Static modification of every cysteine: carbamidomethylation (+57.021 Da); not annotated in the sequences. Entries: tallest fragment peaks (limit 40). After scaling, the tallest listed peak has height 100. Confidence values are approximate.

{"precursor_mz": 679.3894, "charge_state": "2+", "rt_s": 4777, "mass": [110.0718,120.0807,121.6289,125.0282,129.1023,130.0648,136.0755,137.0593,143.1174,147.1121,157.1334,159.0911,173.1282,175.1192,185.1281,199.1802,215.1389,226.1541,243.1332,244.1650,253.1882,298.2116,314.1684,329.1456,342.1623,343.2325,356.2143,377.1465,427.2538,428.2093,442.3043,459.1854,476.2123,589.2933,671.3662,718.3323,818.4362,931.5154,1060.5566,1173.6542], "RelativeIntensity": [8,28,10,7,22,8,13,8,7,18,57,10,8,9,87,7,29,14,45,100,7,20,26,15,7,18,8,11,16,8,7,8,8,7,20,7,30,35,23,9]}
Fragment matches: 244.1650 = y2 | 185.1281 = b2 | 157.1334 = a2 | 243.1332 = int(LE) | 931.5154 = y8 | 818.4362 = y7 | 215.1389 = int(LE-CO) | 120.0807 = F immonium | 314.1684 = int(ALE) | 1060.5566 = y9 | 129.1023 = y1-H2O | 671.3662 = y6 | 298.2116 = b3 | 147.1121 = y1 | 343.2325 = y3 | 427.2538 = b4 | 329.1456 = int(NDV) | 226.1541 = y2-H2O | 377.1465 = int(FND) | 1173.6542 = y10 | 428.2093 = int(NDVV) | 356.2143 = int(LEL) | 476.2123 = int(FNDV) | 442.3043 = y4
Rank 1: IALELFNDVVPK, very high, 99%
Modified residues: none
Molecular formula: C64H104N14O18
Calculated mass: 1356.7653 Da
Mass error: -0.8 ppm
Intensity explained: 83%
Bonds covered: 9 of 11
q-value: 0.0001
Species: Aspergillus brasiliensis
Observed mass: 1356.764 Da
Residues whose order the peaks leave open: I1-A2, N7-D8

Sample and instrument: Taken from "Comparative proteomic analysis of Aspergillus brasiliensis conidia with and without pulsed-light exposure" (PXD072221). Source organism: Aspergillus brasiliensis CBS 101740. The sample: strain: CBS 101740; material: conidia; treatment: pulsed light; dose: 1.24 J/cm2. The digest was prepared with trypsin. For these measurements the instrument was Q Exactive HF.